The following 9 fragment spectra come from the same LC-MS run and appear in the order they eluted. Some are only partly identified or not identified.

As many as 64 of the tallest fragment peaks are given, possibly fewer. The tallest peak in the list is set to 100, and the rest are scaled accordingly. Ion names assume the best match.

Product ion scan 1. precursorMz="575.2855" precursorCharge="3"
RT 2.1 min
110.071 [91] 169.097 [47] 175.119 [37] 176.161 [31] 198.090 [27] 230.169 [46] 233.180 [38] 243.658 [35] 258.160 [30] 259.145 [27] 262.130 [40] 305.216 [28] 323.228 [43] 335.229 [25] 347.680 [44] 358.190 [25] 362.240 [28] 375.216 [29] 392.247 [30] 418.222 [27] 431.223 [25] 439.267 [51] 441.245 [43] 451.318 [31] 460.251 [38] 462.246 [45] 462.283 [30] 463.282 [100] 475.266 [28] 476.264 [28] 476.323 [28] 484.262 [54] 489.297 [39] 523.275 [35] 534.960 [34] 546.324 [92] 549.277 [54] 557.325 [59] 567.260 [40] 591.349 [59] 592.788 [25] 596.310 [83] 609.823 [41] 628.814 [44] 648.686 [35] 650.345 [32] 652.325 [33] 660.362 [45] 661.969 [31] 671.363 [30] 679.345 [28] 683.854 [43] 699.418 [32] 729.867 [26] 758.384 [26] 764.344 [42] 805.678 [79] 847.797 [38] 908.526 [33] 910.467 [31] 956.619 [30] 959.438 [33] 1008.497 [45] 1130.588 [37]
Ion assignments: y1 +R 175.119 | y3 +WT 462.246 | y4 +S 549.277 | y8 959.438 | y10²⁺ +SS 567.260 | b1 +(tmtpro)-S 392.247 | b2 +A 463.282 | b4 +AG 591.349 | y2-H2O 258.160 | b5-H2O 660.362 | H immonium 110.071 | intact tag 305.216
Peptide: (tmtpro)-SAAGSSS(-h2o)GFHSWTR
Assignment confidence: 55%
Close rivals: (tmtpro)-SAAGS(-h2o)SSGFHSWTR (prob. 20%); (tmtpro)-SAAGSS(-h2o)SGFHSWTR (prob. 10%)
Neutral mass: 1722.835 Da

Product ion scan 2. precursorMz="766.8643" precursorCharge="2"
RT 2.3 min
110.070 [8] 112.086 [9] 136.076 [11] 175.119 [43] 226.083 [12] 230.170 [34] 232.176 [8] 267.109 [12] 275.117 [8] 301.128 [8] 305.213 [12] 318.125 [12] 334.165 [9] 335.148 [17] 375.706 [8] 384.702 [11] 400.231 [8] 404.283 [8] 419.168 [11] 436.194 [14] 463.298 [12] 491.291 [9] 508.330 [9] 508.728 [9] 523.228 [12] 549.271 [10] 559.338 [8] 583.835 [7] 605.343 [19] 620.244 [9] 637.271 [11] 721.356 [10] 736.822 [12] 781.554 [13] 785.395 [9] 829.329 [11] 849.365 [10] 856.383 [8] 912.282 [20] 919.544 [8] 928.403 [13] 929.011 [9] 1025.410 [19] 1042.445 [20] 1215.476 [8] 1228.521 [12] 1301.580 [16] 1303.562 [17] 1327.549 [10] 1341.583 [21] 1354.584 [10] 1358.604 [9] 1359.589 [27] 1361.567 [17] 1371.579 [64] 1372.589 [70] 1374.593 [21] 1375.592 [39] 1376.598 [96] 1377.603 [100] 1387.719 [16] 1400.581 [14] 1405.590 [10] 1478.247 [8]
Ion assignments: y1 +R 175.119 | y2 +C(cam) 335.148 | y3 +T 436.194 | y4 +S 523.228 | y5 +N 637.271 | y7 +YQ 928.403 | y8 +N 1042.445 | b1 +(tmtpro)-W 491.291 | b2 +N 605.343 | b8 1358.604 | y2-NH3 318.125 | y3-NH3 419.168 | y5-NH3 620.244 | y8-NH3 1025.410 | b8-NH3 1341.583 | a1 463.298 | R-NH3 immonium 112.086 | Y immonium 136.076 | intact tag 305.213
Peptide: (tmtpro)-WNYQNSTC(cam)R
Assignment confidence: 99%
PTMs: a TMTpro tag on the N-terminus and carbamidomethylation on C8 | Calculated monoisotopic mass: 1531.7163 Da | Precursor error: -1.4 ppm | Intensity explained: 25% | Cleavages seen: 7 of 8 | Neutral mass: 1531.714 Da | Specificity: one end was not made by the enzyme

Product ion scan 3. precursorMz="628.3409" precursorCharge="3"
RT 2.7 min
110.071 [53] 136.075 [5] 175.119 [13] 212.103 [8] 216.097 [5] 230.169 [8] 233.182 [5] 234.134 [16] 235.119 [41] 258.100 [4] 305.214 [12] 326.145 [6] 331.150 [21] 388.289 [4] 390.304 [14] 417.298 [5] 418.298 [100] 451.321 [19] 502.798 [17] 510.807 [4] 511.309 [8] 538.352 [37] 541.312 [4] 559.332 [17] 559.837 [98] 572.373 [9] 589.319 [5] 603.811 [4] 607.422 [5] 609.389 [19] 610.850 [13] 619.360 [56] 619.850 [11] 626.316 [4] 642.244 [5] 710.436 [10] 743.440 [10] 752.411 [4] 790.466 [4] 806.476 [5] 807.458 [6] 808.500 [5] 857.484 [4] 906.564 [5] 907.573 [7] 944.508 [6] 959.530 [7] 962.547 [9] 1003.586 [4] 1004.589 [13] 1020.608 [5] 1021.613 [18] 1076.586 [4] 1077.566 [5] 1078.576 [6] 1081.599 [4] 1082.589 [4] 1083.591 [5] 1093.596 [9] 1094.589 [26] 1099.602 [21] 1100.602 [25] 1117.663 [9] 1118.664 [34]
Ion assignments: y1 +K(tmtpro) 451.321 | y2 +S 538.352 | y3 +A 609.389 | y4 +T 710.436 | b1 +(tmtpro)-L 418.298 | b3 +PG 572.373 | b5 +GN 743.440 | b6 +N 857.484 | b7 +S 944.508 | y5-H2O 806.476 | y5-NH3 807.458 | a1 390.304 | int PGG 212.103 | int PGGN 326.145 | intact tag 305.214
Peptide: (tmtpro)-LPGGNNSN(deam)NTASK(tmtpro)
Assignment confidence: 65%
Close rivals: (tmtpro)-LPGGNNSNN(deam)TASK(tmtpro) (prob. 25%)
Neutral mass: 1882.001 Da

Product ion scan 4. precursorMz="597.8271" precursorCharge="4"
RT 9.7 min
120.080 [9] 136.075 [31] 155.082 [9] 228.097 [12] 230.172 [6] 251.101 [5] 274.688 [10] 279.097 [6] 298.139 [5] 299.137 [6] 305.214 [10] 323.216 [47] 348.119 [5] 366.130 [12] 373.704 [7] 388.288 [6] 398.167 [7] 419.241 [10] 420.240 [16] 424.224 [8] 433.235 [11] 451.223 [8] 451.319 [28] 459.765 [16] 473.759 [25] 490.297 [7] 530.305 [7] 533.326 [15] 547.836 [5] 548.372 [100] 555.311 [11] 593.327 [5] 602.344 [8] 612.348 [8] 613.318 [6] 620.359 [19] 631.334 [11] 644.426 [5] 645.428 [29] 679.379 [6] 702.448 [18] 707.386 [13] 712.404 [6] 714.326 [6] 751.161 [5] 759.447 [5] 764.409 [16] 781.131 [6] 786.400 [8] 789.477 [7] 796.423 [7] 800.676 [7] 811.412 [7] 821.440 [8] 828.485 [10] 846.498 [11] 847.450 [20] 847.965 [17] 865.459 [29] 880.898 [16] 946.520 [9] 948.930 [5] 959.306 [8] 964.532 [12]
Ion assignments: -
Peptide: no confident match
Neutral mass: 2387.279 Da

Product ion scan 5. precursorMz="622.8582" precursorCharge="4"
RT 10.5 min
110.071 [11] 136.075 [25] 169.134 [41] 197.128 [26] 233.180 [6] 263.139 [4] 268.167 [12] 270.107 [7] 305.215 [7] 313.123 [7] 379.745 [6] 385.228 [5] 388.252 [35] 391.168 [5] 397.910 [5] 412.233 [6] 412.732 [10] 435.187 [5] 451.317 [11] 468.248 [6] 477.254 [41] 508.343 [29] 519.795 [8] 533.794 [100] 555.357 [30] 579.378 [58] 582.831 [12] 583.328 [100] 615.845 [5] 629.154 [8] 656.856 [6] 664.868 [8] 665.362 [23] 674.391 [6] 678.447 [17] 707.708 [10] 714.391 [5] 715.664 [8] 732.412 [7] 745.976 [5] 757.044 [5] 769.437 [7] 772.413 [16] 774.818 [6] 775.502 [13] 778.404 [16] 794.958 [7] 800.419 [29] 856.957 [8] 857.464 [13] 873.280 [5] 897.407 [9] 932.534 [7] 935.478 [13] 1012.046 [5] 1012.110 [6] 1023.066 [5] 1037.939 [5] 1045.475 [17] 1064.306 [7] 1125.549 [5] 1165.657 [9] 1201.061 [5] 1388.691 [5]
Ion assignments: y1 +K(tmtpro) 451.317 | y2 +G 508.343 | y3 +A 579.378 | y4 +V 678.447 | y5 +P 775.502 | y5²⁺ 388.252 | b2 +(tmtpro)-LH 555.357 | b5²⁺ +PGD 412.732 | b6²⁺ +E 477.254 | b7²⁺ +L 533.794 | b8 +V 1165.657 | b8²⁺ 583.328 | b9²⁺ +Y 664.868 | b10²⁺ +V 714.391 | b12²⁺ +DG 800.419 | b13²⁺ +I 856.957 | y5-NH3²⁺ 379.745 | b6-H2O 935.478 | b6-H2O²⁺ 468.248 | int PV-CO 169.134 | int PV 197.128 | int VY 263.139 | int GIP 268.167 | int PGD 270.107 | int YVDG 435.187 | H immonium 110.071 | Y immonium 136.075 | intact tag 305.215 | b13²⁺ isotope 857.464
Peptide: (tmtpro)-LHPGDELVYVDGIPVAGK(tmtpro) with an M+1 precursor
Assignment confidence: 99%
PTMs: a TMTpro tag on the N-terminus and a TMTpro tag on K18 | Calculated monoisotopic mass: 2486.4030 Da | Intensity explained: 72% | Cleavages seen: 13 of 17 | Neutral mass: 2487.404 Da (M+1 peak)

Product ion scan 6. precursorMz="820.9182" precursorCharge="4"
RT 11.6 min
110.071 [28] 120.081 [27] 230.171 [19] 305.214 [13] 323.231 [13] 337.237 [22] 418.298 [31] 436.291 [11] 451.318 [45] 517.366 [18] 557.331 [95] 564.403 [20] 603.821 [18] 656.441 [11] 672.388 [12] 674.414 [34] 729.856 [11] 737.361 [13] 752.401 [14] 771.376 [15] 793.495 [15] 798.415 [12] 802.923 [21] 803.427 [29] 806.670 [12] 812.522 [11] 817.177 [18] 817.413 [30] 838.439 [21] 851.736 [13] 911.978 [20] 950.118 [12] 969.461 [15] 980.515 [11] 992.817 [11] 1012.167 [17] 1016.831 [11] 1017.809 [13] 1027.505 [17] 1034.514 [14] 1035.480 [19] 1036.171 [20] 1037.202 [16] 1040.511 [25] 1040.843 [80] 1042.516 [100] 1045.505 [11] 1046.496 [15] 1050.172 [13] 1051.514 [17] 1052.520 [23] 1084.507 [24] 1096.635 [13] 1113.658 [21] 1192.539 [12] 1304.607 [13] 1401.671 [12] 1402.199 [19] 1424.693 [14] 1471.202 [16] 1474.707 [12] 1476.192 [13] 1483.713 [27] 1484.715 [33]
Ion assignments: y1 +K(tmtpro) 451.318 | y2 +L 564.403 | y4 +TF 812.522 | y7²⁺ +NEE(na) 603.821 | y9²⁺ +HD 729.856 | y13²⁺ 969.461 | y15²⁺ +VM 1084.507 | y19²⁺ 1304.607 | b1 +(tmtpro)-L 418.298 | b2 +V 517.366 | b3²⁺ +R 337.237 | b7 1113.658 | b7²⁺ 557.331 | b9²⁺ +VM 672.388 | b10²⁺ +C(cam) 752.401 | b11²⁺ +T 802.923 | b12²⁺ +A 838.439 | b13²⁺ +F 911.978 | b14²⁺ +H 980.515 | b3-NH3 656.441 | b7-NH3 1096.635 | H immonium 110.071 | F immonium 120.081 | intact tag 305.214 | b11²⁺ isotope 803.427
Peptide: (tmtpro)-LVRPEVDVMC(cam)TAFHDNEETFLK(tmtpro) with a sodium ion in place of a proton (+21.982 Da) (unlocalised)
Assignment confidence: 90%
Neutral mass: 3279.644 Da

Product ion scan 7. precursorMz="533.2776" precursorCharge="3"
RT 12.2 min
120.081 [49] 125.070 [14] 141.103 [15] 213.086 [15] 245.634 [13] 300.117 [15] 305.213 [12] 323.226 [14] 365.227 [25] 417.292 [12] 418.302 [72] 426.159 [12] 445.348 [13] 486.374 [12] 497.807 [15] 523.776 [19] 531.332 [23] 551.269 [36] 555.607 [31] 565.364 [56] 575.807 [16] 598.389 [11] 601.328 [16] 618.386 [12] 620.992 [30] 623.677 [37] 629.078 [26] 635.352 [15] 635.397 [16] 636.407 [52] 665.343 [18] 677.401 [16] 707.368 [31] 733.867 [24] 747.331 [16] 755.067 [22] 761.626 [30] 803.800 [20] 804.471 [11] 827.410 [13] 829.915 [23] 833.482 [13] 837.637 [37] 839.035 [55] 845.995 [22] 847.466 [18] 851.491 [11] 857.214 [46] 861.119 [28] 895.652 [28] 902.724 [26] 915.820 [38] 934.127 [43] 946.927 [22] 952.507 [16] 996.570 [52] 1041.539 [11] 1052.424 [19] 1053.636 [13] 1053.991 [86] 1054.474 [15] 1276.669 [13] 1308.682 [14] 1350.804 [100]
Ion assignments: y7 747.331 | b2 +(tmtpro)-IF 565.364 | b3 +A 636.407 | b5 +NT 851.491 | b3-H2O 618.386 | b5-H2O 833.482 | F immonium 120.081 | intact tag 305.213
Peptide: (tmtpro)-IFANTPDSGC(cam)VL
Assignment confidence: 80%
Neutral mass: 1596.811 Da

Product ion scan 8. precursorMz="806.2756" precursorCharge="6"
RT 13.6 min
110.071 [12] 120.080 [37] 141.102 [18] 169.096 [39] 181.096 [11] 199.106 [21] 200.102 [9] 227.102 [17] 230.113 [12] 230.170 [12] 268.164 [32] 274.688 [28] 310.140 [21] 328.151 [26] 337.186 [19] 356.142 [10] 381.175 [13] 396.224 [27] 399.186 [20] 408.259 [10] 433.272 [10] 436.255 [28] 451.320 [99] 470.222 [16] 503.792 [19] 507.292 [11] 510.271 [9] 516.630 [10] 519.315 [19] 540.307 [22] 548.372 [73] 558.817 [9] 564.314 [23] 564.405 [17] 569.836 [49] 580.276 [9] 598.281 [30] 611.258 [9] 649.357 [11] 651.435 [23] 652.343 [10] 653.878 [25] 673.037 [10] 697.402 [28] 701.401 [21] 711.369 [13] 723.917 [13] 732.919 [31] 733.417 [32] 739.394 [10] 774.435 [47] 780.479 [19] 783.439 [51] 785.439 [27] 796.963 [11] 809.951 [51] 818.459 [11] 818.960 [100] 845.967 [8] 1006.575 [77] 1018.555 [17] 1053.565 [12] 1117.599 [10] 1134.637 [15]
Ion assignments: y1 +K(tmtpro) 451.320 | y2 +L 564.405 | y3 +S 651.435 | y4 +E 780.479 | y6 +PE 1006.575 | y6²⁺ 503.792 | y7 +Q 1134.637 | y10²⁺ +PAV 701.401 | y12²⁺ +PA 785.439 | y37⁶⁺ 652.343 | b1 +(tmtpro)-Q 433.272 | b4²⁺ +K(tmtpro)GD 519.315 | b5²⁺ +T 569.836 | b7²⁺ +PA 653.878 | b8²⁺ +S 697.402 | b9²⁺ +A 732.919 | b10²⁺ +T 783.439 | b11²⁺ +A 818.960 | b16²⁺ 1053.565 | b17²⁺ +Q 1117.599 | y7-H2O²⁺ 558.817 | b9-H2O²⁺ 723.917 | b10-H2O²⁺ 774.435 | b11-H2O²⁺ 809.951 | int PA-CO 141.102 | int PA 169.096 | int TP-H2O 181.096 | int TP 199.106 | int AQ 200.102 | int PE 227.102 | int ASA 230.113 | int VPA 268.164 | int PTE-H2O 310.140 | int PTE 328.151 | int PAPA 337.186 | int PEE 356.142 | int PAVQ 396.224 | int APTE 399.186 | int PAPAV 436.255 | int PTEAA 470.222 | int PAPAVQ 564.314 | int PTEAAQ 598.281 | b9²⁺ isotope 733.417
Peptide: (tmtpro)-QK(tmtpro)GDTPASATAPTEAAQIISAAGDTLSVPAPAVQPEESLK(tmtpro) with an M+2 precursor
Assignment confidence: 90%
PTMs: a TMTpro tag on the N-terminus, a TMTpro tag on K2 and a TMTpro tag on K40 | Calculated monoisotopic mass: 4829.6120 Da | Intensity explained: 78% | Cleavages seen: 19 of 39 | Neutral mass: 4831.610 Da (M+2 peak)

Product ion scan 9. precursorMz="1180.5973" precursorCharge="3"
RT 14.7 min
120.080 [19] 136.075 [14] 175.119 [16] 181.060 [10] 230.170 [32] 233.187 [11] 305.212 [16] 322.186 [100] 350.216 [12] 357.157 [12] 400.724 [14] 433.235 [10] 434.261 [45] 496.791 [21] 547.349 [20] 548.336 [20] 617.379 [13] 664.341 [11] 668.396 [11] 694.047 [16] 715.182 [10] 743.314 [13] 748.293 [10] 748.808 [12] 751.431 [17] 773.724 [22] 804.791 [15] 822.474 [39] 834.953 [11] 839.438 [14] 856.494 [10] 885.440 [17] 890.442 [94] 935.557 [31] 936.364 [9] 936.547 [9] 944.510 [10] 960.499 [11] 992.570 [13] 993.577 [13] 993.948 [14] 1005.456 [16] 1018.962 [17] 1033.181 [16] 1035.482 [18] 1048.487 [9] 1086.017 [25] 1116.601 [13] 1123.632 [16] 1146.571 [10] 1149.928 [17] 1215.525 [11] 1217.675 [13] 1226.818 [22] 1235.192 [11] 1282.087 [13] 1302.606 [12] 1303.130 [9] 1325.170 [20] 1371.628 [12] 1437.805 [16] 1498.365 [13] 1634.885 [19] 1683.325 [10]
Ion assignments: y1 +R 175.119 | y2 +F 322.186 | y5 +VQD 664.341 | y7 +PE 890.442 | y8 +D 1005.456 | b1 +(tmtpro)-E 434.261 | b2 +I 547.349 | b4 +GF 751.431 | b5 +A 822.474 | b6 +I 935.557 | b7 +G 992.570 | b8 +M 1123.632 | int PVC(cam) 357.157 | int PVC(cam)EFD 748.293 | F immonium 120.080 | b7 isotope 993.577
Peptide: (tmtpro)-EIGFAIGMPVC(cam)EFDMVK(tmtpro)DPEVQDFR with an M+2 precursor
Assignment confidence: 99%
PTMs: a TMTpro tag on the N-terminus, carbamidomethylation on C11 and a TMTpro tag on K17 | Calculated monoisotopic mass: 3536.7639 Da | Intensity explained: 41% | Cleavages seen: 12 of 24 | Neutral mass: 3538.770 Da (M+2 peak)

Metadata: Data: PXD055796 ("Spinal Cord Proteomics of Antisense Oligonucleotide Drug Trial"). This sample is of Homo sapiens origin. Digestion protease: trypsin. Acquisition details: instrument Orbitrap Astral, fragmentation HCD.